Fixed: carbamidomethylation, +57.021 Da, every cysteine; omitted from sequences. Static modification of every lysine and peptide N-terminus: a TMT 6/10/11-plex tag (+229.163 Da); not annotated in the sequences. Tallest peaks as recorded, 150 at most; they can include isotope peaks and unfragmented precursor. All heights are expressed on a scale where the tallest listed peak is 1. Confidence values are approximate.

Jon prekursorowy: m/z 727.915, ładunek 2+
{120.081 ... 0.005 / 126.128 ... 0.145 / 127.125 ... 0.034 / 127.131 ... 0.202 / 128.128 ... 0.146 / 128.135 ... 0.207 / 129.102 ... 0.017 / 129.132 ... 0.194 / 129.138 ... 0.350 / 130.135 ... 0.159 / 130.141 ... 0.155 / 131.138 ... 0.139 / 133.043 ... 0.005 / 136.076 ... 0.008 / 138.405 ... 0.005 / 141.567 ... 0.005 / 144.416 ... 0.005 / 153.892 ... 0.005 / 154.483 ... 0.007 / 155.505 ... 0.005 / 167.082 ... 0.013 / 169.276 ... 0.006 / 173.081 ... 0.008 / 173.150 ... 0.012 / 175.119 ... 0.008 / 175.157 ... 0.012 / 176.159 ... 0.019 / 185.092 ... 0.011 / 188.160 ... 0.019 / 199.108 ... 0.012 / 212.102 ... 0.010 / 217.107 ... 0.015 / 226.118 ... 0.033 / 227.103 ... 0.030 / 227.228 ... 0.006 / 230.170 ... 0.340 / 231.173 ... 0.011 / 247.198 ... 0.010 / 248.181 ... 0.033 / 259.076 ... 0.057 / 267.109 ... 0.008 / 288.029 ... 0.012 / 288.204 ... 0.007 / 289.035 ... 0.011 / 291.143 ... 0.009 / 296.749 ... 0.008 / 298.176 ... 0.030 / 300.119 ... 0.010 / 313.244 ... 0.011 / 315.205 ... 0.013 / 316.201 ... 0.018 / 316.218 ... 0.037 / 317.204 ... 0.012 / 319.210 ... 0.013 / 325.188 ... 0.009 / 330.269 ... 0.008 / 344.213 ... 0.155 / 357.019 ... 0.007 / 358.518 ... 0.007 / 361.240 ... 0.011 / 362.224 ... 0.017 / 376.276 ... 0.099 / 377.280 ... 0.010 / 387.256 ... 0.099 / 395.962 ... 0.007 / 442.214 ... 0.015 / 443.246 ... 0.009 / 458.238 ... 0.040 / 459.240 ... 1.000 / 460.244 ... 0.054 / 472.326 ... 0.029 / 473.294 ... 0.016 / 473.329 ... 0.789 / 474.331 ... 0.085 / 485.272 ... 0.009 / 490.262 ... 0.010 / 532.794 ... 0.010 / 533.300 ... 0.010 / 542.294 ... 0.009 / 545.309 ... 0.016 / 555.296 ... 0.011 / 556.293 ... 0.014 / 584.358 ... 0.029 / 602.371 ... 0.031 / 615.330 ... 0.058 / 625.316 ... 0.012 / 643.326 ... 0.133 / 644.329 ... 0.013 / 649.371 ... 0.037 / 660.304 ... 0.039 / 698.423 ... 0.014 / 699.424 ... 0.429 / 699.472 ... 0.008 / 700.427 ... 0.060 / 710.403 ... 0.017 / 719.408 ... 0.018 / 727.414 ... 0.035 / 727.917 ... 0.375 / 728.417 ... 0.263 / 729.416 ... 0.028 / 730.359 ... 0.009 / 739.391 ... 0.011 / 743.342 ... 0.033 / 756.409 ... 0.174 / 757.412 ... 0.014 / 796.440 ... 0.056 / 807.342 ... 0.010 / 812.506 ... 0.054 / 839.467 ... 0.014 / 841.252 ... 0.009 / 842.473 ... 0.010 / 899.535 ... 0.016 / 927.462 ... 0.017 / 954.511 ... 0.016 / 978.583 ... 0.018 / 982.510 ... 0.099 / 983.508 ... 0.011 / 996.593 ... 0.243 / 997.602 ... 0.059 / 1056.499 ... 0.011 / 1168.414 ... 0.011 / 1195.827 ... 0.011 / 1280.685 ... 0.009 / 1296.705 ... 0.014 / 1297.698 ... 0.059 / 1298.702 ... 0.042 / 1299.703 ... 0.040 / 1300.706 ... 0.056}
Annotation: 126.128 = tag reporter, 127.125 = tag reporter, 127.131 = tag reporter, 128.128 = tag reporter, 128.135 = tag reporter, 129.132 = tag reporter, 129.138 = tag reporter, 130.135 = tag reporter, 130.141 = tag reporter, 131.138 = tag reporter, 167.082 = int(PS-H2O), 185.092 = int(PS), 199.108 = int(PE-CO), 227.103 = int(PE), 230.170 = cleaved tag, 231.173 = cleaved tag isotope, 298.176 = int(PSL), 300.119 = int(DPS), 316.218 = a1, 344.213 = b1, 376.276 = y1, 377.280 = y1 isotope, 442.214 = b2-NH3, 459.240 = b2, 460.244 = b2 isotope, 473.329 = y2, 474.331 = y2 isotope, 556.293 = b3, 584.358 = y3-H2O, 602.371 = y3, 615.330 = a4, 625.316 = b4-H2O, 643.326 = b4, 644.329 = b4 isotope, 699.424 = y4, 700.427 = y4 isotope, 719.408 = parent-NH3++, 727.917 = parent++, 728.417 = a5, 729.416 = a5 isotope, 756.409 = b5, 757.412 = b5 isotope, 812.506 = y5, 899.535 = y6, 954.511 = a7, 978.583 = y7-H2O, 982.510 = b7, 983.508 = b7 isotope, 996.593 = y7, 997.602 = y7 isotope
Best match: NDPSLPEPK
Conf.: very high, 99%
Bonds covered: 8 of 8
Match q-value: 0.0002
From protein: Asparagine--tRNA ligase, cytoplasmic (NARS1, O43776)
Organism: Homo sapiens

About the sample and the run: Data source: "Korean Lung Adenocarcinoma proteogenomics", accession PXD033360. Material from Homo sapiens was analysed. Recorded for this sample: material: lung tissue; clinical group: never-smoker lung adenocarcinoma without EGFR or ALK alteration; extract: tryptic peptides, high-pH reversed-phase fraction, global proteome; fraction: 24. Proteolysis: trypsin. Setup: Q Exactive, HCD.